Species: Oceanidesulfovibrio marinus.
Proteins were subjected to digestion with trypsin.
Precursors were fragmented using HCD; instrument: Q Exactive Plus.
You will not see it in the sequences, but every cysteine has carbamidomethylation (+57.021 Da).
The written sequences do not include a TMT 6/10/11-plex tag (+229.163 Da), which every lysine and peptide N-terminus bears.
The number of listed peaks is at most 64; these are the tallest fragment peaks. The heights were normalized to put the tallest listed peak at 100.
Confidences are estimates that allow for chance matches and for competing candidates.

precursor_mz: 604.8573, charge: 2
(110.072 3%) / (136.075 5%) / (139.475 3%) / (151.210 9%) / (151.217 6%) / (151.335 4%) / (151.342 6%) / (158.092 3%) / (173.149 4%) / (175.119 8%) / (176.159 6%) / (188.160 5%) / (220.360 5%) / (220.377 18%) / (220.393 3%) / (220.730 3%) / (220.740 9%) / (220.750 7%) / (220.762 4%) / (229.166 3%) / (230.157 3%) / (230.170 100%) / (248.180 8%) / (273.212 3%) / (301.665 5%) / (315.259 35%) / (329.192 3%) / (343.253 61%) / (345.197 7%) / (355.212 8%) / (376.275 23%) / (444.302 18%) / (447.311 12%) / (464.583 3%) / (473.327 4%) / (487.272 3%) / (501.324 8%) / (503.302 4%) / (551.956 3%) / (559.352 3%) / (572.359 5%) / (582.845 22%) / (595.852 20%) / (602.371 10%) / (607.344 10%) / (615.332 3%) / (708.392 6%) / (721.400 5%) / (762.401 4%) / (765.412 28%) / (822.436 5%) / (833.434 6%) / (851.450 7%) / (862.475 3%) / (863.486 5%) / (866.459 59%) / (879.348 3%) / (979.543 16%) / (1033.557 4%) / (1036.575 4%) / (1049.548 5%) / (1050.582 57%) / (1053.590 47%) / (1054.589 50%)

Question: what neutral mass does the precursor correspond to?
(m/z − 1.00728) × 2 = 1207.700 Da.

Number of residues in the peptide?
Length: 7 residues.

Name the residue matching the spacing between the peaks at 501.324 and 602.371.
It works out to 101.047, which fits threonine (T) (residue mass 101.048).

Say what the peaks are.
| m/z | ion |
|---|---|
| 376.275 | y(1) |
| 447.311 | y(2) |
| 607.344 | y(3) |
| 708.392 | y(4) |
| 765.412 | y(5) |
| 866.459 | y(6) |
| 343.253 | b(1) |
| 444.302 | b(2) |
| 501.324 | b(3) |
| 602.371 | b(4) |
| 762.401 | b(5) |
| 833.434 | b(6) |
| 315.259 | a(1) |
| 473.327 | a(3) |
| 595.852 | precursor-H2O^2+ |
| 230.170 | whole tag |

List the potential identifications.
ITGTCAK, firm, 99%
Probably co-isolated: AADQIAYAR (2+), giving y(1) 175.119, b(3) 487.272, b(4) 615.332, y(6) 721.400, b(8) 1033.557